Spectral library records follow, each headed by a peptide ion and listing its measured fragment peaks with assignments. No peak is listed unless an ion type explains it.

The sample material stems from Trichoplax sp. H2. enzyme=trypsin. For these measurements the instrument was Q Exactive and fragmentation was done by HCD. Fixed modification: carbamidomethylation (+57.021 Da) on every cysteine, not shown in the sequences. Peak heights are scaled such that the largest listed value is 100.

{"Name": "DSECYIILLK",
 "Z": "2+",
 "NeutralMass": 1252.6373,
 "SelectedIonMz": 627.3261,
 "peakList": [[88.040,19,"a1+"],[102.055,52,"immonium E"],[129.102,63,"y1-H2O+"],[130.087,41,"y1-NH3+"],[133.043,24,"immonium C(cam)"],[136.076,38,"immonium Y"],[147.113,100,"y1+"],[175.071,56,"a2+"],[185.055,38,"b2-H2O+"],[203.066,31,"b2+"],[260.197,46,"y2+"],[314.097,44,"b3-H2O+"],[373.280,48,"y3+"],[437.186,8,"internal CYI"],[486.364,49,"y4+"],[503.319,9,"internal YIIL"],[599.447,27,"y5+"],[762.516,49,"y6+"],[922.546,50,"y7+"]]}
Match confidence: near certain, 99%

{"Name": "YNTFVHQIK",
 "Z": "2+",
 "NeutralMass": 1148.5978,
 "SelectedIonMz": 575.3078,
 "peakList": [[84.045,8,"immonium Q-NH3"],[84.081,27,"immonium K-NH3"],[86.097,40,"immonium L/I"],[87.055,2,"immonium N"],[101.071,6,"immonium Q"],[110.071,13,"immonium H"],[120.081,10,"immonium F"],[129.102,68,"y1-H2O+"],[130.086,18,"y1-NH3+"],[136.075,100,"immonium Y"],[147.112,29,"y1+"],[216.097,4,"internal NT"],[250.118,2,"a2+"],[260.196,9,"y2+"],[261.086,8,"b2-NH3+"],[266.124,6,"internal HQ"],[278.113,20,"b2+"],[361.149,3,"b3-H2O+"],[370.245,3,"y3-H2O+"],[371.225,3,"y3-NH3+"],[379.160,7,"b3+"],[388.255,6,"y3+"],[427.745,5,"y7-H2O++"],[436.755,3,"y7++"],[525.314,16,"y4+"],[566.791,3,"prec-NH3++"],[624.378,14,"y5+"],[771.448,11,"y6+"],[872.487,10,"y7+"]]}
Match confidence: near certain, 99%

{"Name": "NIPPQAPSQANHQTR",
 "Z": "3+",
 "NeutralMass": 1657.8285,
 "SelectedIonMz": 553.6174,
 "peakList": [[175.119,20,"y1+"],[195.113,6,"internal PP"],[198.124,5,"internal PQ-CO"],[200.139,100,"a2+"],[226.119,22,"internal PQ"],[228.133,14,"b2+"],[271.145,7,"y4++"],[276.166,6,"y2+"],[297.155,20,"internal PQA"],[323.171,11,"internal PPQ"],[394.207,17,"internal PPQA"],[404.224,9,"y3+"],[445.557,39,"y12+++"],[477.907,97,"y13+++"],[519.756,17,"y9++"],[541.280,14,"y4+"],[546.767,5,"y10-NH3++"],[555.275,23,"y10++"],[610.292,3,"y11-H2O++"],[610.794,11,"y11-NH3++"],[655.327,10,"y5+"],[659.310,3,"y12-NH3++"],[667.831,27,"y12++"],[707.354,3,"y13-H2O++"],[707.849,3,"y13-NH3++"],[716.357,81,"y13++"],[726.367,9,"y6+"],[1038.503,30,"y9+"],[1109.541,14,"y10+"]]}
Match confidence: near certain, 99%

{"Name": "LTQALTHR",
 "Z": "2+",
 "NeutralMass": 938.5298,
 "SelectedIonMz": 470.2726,
 "peakList": [[74.061,8,"immonium T"],[84.045,17,"immonium Q-NH3"],[86.097,100,"immonium L/I"],[101.071,35,"immonium Q"],[110.071,25,"immonium H"],[112.088,2,"immonium R-NH3"],[175.119,22,"y1+"],[187.144,32,"a2+"],[197.129,11,"b2-H2O+"],[200.103,2,"internal QA"],[212.103,2,"internal TQ-H2O"],[215.139,20,"b2+"],[230.113,17,"internal TQ"],[301.150,4,"internal TQA"],[312.177,10,"y2+"],[325.186,9,"b3-H2O+"],[343.198,2,"b3+"],[354.200,16,"y6-H2O++"],[354.694,21,"y6-NH3++"],[363.205,3,"y6++"],[413.224,23,"y3+"],[461.270,3,"prec-H2O++"],[526.310,23,"y4+"],[597.345,40,"y5+"],[708.382,2,"y6-NH3+"],[725.406,12,"y6+"]]}
Match confidence: near certain, 99%

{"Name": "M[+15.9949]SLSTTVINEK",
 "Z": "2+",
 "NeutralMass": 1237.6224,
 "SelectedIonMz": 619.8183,
 "peakList": [[86.097,100,"immonium L/I"],[87.056,6,"immonium N"],[102.055,9,"immonium E"],[129.103,44,"y1-H2O+"],[130.087,9,"y1-NH3+"],[147.113,29,"y1+"],[171.076,7,"b2-CH4SO+"],[173.127,6,"internal SL-CO"],[201.124,8,"internal SL"],[207.080,22,"a2+"],[216.098,9,"internal NE-CO"],[235.075,54,"b2+"],[244.094,9,"internal NE"],[258.145,6,"y2-H2O+"],[276.157,6,"y2+"],[284.159,5,"b3-CH4SO+"],[330.149,9,"b3-H2O+"],[348.158,59,"b3+"],[371.191,7,"b4-CH4SO+"],[373.173,6,"y3-NH3+"],[390.197,26,"y3+"],[503.285,9,"y4+"],[703.396,22,"y6+"],[804.439,20,"y7+"],[891.476,51,"y8+"]]}
Match confidence: near certain, 99%

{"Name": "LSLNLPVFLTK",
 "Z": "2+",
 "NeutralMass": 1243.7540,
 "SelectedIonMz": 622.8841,
 "peakList": [[86.097,100,"immonium L/I"],[120.081,15,"immonium F"],[129.102,14,"y1-H2O+"],[147.112,3,"y1+"],[173.128,20,"a2+"],[183.113,5,"b2-H2O+"],[200.140,3,"internal LN-CO"],[201.123,22,"b2+"],[228.134,12,"internal LN"],[248.160,4,"y2+"],[296.196,5,"b3-H2O+"],[315.166,4,"internal SLN"],[361.243,3,"y3+"],[457.281,3,"y8-H2O++"],[508.312,4,"y4+"],[541.326,3,"b5+"],[704.435,31,"y6+"],[817.505,9,"y7+"],[931.555,13,"y8+"]]}
Match confidence: near certain, 99%